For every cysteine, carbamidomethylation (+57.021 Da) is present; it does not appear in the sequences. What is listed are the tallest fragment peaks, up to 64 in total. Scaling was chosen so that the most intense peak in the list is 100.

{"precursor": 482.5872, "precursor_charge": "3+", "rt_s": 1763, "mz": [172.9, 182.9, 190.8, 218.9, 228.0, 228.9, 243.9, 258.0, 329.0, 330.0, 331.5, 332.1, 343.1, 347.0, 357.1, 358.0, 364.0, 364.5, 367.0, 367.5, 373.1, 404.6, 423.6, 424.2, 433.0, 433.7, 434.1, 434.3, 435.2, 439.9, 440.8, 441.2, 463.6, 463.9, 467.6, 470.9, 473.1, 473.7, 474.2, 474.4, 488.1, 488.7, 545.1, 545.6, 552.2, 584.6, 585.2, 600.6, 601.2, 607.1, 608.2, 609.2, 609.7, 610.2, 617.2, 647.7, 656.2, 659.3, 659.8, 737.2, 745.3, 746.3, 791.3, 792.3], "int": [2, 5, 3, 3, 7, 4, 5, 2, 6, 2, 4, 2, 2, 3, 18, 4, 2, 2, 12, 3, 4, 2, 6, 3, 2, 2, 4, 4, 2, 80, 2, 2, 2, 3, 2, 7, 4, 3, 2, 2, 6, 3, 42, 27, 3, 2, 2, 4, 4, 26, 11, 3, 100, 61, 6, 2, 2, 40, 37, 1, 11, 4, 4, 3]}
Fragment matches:
367.0 → y6²⁺
488.1 → y8²⁺
545.1 → y9²⁺
609.7 → y10²⁺
659.3 → y11²⁺
439.9 → y11³⁺
552.2 → b10²⁺
357.1 → b4 or b7²⁺
Possible peptides:
#1 GAVENEIAYRPAR (prob. 99%)
Modified residues: none; Theoretical neutral mass: 1444.7423 Da; Bonds covered: 6 of 12; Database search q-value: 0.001; Order not shown by the fragments: G1-A2, E6-I7, A8-R10, P11-R13

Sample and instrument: The sample is from Rhizobium cf. leguminosarum. Digestion was done with trypsin. Recorded with CID fragmentation (instrument: LTQ Orbitrap Elite). The fragment scans are low resolution (about ±0.5 m/z).